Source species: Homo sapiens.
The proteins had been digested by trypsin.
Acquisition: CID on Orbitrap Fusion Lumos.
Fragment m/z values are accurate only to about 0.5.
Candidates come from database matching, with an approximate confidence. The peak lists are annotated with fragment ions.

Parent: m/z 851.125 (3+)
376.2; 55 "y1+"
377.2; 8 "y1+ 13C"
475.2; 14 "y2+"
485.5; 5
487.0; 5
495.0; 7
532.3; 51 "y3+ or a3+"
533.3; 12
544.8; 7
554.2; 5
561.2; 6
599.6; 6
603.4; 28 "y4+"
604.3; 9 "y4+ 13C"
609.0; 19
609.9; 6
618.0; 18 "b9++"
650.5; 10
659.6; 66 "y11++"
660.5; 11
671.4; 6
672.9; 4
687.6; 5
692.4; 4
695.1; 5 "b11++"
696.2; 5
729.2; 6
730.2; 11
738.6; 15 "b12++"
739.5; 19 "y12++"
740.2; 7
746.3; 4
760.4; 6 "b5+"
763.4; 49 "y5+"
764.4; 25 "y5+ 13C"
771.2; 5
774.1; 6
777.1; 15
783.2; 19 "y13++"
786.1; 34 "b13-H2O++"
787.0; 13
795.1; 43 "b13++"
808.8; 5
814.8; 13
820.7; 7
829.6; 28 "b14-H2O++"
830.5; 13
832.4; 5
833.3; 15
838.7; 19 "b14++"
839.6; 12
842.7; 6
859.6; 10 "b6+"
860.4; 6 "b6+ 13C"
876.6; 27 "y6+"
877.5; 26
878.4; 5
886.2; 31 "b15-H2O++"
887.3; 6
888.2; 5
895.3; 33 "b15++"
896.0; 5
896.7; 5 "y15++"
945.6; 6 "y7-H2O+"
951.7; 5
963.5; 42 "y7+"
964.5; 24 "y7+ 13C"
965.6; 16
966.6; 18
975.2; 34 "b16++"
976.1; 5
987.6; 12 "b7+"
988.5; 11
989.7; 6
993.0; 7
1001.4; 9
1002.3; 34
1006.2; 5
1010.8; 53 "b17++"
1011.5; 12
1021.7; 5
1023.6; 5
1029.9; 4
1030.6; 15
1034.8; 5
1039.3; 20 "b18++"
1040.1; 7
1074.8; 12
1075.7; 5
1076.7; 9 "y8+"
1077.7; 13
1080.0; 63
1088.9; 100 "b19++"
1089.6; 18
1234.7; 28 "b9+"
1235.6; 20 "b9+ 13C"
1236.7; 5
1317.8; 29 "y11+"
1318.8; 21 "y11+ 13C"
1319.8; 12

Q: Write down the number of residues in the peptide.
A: It has 20 residues.

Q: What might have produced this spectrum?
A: SK(tmt)DSLVQSC(cam)PGSLSLC(cam)AGVK(tmt), probability 99%

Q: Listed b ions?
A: b5, b6, b7, b9, b11, b12, b13, b14, b15, b16, b17, b18 and b19.

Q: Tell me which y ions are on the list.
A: y1, y2, y4, y5, y6, y7, y8, y11, y12, y13 and y15.